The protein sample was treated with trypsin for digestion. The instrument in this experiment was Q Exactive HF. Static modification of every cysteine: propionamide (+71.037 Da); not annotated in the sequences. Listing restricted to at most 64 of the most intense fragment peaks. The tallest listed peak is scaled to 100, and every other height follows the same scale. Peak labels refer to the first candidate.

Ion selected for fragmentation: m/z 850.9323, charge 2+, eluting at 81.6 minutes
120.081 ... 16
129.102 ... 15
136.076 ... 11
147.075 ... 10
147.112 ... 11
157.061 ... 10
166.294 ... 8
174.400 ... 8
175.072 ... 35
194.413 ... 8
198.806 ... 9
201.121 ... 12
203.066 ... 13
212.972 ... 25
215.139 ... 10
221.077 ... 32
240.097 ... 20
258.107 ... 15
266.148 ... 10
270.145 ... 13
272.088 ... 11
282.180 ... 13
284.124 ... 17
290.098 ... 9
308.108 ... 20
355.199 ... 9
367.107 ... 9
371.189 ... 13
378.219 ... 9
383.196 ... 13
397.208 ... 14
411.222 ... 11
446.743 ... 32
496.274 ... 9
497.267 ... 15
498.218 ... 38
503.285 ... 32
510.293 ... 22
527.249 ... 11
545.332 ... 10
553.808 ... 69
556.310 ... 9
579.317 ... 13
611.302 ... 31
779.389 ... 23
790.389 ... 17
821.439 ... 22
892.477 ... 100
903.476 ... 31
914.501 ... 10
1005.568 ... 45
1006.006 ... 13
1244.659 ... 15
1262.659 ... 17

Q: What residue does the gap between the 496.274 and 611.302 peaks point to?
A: The difference is 115.028, which corresponds to aspartate (D), residue mass 115.027.

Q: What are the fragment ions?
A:
y2-H2O+: 203.066
y2+: 221.077
b3+: 282.180
internal-PAD: 284.124
y3-H2O+: 290.098
y3+: 308.108
b4+: 397.208
b5+: 496.274
internal-PADVD: 498.218
b6+: 611.302
b8+: 821.439
b9+: 892.477
b10+: 1005.568
b13-H2O+: 1262.659

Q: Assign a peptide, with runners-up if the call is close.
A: IPADVDPLAITSSLSSD
Estimated probability: 0.99

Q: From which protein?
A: Alpha-crystallin B chain (CRYAB, P02510), residues 124 to 140.

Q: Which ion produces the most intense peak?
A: Assignment for m/z 892.477: b9+, i.e. the first 9 residues (IPADVDPLA), charge 1+.

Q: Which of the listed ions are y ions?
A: y2 and y3.